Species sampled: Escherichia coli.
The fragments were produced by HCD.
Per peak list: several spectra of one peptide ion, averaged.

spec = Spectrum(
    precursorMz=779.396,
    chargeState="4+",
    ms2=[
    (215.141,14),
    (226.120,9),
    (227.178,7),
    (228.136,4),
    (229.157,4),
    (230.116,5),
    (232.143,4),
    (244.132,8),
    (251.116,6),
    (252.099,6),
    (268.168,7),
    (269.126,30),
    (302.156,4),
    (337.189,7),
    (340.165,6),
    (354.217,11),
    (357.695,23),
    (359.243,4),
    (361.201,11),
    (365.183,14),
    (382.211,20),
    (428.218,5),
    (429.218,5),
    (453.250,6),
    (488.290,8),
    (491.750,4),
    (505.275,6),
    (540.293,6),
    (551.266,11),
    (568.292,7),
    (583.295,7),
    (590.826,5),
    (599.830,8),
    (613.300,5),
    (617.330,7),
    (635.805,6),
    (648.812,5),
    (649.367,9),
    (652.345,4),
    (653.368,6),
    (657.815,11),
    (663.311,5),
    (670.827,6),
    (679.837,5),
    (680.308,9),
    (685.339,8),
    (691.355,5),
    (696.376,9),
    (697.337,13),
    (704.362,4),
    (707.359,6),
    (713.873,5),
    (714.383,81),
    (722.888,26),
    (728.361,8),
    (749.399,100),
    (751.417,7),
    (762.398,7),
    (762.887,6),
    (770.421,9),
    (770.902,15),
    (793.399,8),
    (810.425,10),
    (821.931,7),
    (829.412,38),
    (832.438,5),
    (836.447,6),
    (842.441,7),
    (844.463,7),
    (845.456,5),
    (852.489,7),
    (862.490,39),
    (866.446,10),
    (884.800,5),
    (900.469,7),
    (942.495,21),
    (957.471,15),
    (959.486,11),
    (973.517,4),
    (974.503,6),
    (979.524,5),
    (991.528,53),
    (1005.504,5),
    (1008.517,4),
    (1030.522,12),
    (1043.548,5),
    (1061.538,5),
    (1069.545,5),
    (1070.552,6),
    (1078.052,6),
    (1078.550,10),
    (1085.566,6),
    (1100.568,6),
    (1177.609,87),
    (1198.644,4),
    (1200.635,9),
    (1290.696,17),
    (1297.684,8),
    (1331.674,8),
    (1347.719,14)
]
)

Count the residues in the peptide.
27 residues long.

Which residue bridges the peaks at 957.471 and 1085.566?
The residue matching the gap of 128.095 is lysine (K), residue mass 128.095.

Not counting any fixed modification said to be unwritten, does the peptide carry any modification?
The answer is no.

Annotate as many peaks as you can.
359.24 (y3), 488.29 (y4), 617.33 (y5), 714.38 (y6), 357.70 (y6++), 829.41 (y7), 942.50 (y8), 1043.55 (y9), 1100.57 (y10), 365.18 (b6++), 842.44 (b7), 957.47 (b8), 1085.57 (b9), 1198.64 (b10), 599.83 (b10++), 649.37 (b11++), 770.42 (b13++), 900.47 (b15++), 691.36 (b18+++), 696.38 (y6-H2O), 1070.55 (y19-H2O++), 590.83 (b10-H2O++), 1078.05 (b19-H2O++), 1078.55 (b19-H2O++ isotope)

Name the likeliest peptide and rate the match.
  VEQRTDLDKLVIEMETNGTIDPEEAIR	0.99

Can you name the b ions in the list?
b6, b7, b8, b9, b10, b11, b13, b15 and b18.

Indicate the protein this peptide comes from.
DNA-directed RNA polymerase subunit alpha (rpoA, P0A7Z4), residues 192 to 218.

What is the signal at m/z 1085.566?
The peak at m/z 1085.566 comes from b9, that is, the first 9 residues (VEQRTDLDK), charge 1+.

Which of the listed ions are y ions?
y3, y4, y5, y6, y7, y8, y9 and y10.